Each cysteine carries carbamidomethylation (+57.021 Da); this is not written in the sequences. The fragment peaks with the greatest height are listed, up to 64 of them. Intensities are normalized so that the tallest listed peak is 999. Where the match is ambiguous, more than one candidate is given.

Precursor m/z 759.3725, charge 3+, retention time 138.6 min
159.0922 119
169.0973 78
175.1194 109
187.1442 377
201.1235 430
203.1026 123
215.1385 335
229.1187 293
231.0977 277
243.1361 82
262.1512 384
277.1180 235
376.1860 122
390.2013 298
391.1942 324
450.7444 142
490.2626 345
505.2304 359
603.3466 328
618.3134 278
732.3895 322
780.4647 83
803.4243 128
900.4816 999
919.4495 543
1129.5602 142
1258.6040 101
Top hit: DLFEILWTEGGDPAEIVESR
Reliability: 0.99
Other possibilities: -
Mods: none; Intensity explained: 86%; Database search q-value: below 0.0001; Protein: Aspartyl/glutamyl-tRNA(Asn/Gln) amidotransferase subunit B (gatB, A1B3C9); Location: 419-438; Species: Paracoccus denitrificans; Observed mass: 2275.096 Da
Peak annotations: y1 at 175.1194, y2 at 262.1512, y3 at 391.1942, y4 at 490.2626, y5 at 603.3466, y6 at 732.3895, y7 at 803.4243, y8 at 900.4816, y8^2 at 450.7444, y11 at 1129.5602, y12 at 1258.6040, b2 at 229.1187, b3 at 376.1860, b4 at 505.2304, b5 at 618.3134, a2 at 201.1235, internal-PA at 169.0973, internal-TE-CO at 203.1026, internal-EI-CO at 215.1385, internal-TE at 231.0977, internal-EI at 243.1361, internal-FE at 277.1180, internal-LFE at 390.2013, immonium W at 159.0922

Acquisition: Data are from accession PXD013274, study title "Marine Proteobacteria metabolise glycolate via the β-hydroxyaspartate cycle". Organism of origin: Paracoccus denitrificans PD1222. Sample conditions: strain: PD1222; material: cells; time: mid-exponential phase; extract: SDS lysate, tryptic peptides (SP3). Proteins were subjected to digestion with trypsin. Mass spectrometer: Q Exactive.